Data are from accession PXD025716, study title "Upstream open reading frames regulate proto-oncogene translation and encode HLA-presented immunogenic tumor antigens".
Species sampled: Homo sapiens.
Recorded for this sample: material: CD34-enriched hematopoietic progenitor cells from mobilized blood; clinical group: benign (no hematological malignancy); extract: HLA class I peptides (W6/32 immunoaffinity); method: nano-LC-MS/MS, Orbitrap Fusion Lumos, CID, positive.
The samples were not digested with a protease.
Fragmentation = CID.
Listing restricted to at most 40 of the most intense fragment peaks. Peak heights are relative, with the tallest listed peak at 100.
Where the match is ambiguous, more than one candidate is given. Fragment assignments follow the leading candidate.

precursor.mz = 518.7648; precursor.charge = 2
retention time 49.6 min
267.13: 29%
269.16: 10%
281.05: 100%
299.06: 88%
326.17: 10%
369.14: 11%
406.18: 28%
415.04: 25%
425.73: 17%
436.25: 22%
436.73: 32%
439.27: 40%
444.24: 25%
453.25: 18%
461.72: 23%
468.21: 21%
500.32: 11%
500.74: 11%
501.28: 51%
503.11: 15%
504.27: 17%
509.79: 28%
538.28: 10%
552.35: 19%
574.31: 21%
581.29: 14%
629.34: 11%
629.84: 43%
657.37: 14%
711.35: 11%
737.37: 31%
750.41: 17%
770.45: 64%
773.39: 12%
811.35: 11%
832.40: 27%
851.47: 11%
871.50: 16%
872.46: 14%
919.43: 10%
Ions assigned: 574.31 y5 | 737.37 y6 +Y | 425.73 y7++ +I
Plausible peptides:
  GEIYGRVGW	very likely, 90%
Modifications: none | Chemical formula: C48H69N13O13 | Calculated monoisotopic mass: 1035.5138 Da | Precursor error: +1.2 ppm | Explained intensity: 7% | Cleavages seen: 3 of 8 | Source protein: Proto-oncogene vav (VAV1, P15498) | Organism: Homo sapiens | Order not fixed by the main ion series: G1-E2, G5-W9